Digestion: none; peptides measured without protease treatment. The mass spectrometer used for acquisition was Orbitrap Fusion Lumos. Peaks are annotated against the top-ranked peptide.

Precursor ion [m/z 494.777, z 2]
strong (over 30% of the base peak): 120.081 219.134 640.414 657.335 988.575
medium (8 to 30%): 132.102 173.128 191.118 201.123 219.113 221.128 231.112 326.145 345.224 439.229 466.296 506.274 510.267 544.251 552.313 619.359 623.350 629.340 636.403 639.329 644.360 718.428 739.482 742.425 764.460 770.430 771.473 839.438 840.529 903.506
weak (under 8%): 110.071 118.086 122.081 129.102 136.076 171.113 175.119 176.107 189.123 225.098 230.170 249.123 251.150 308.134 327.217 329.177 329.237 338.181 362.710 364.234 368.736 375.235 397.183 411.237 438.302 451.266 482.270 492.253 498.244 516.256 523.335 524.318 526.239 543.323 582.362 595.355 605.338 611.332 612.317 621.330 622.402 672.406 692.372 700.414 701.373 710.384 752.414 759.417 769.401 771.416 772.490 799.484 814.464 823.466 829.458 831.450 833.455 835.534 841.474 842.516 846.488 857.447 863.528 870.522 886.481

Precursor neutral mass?
987.539 Da [(m/z − 1.00728) × 2].

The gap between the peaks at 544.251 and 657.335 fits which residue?
It works out to 113.084, which fits leucine or isoleucine (L/I) (residue mass 113.084).

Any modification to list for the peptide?
No, none to report.

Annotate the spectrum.
y(1) +L 132.102
y(2) +S 219.134
y(5) +HLI 582.362
y(8) +ATS 841.474
b(2) +FA 219.113
b(5) +TSH 544.251
b(6) +L 657.335
b(6)^2 329.177
b(7) +I 770.430
b(8) +S 857.447
y(2)-18 201.123
y(8)-18 823.466
b(5)-18 526.239
b(6)-18 639.329
b(7)-18 752.414
b(8)-18 839.438
a(2) 191.118
a(5) 516.256
a(6) 629.340
a(7) 742.425
a(8) 829.458
int TSH-18 308.134
int TSH 326.145
int SHL 338.181
int HLI 364.234
int ATSH 397.183
int TSHL 439.229
int SHLI 451.266
H immonium 110.071
F immonium 120.081

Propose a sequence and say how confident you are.
FATSHLISL - confident

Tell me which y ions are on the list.
y1, y2, y5 and y8.

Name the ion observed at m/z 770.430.
Identity of m/z 770.430: b(7) - the first 7 residues (FATSHLI), charge 1+.

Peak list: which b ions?
b2, b5, b6, b7 and b8.

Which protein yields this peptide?
Adhesion G-protein coupled receptor D1 (ADGRD1, Q6QNK2), residues 457 to 465.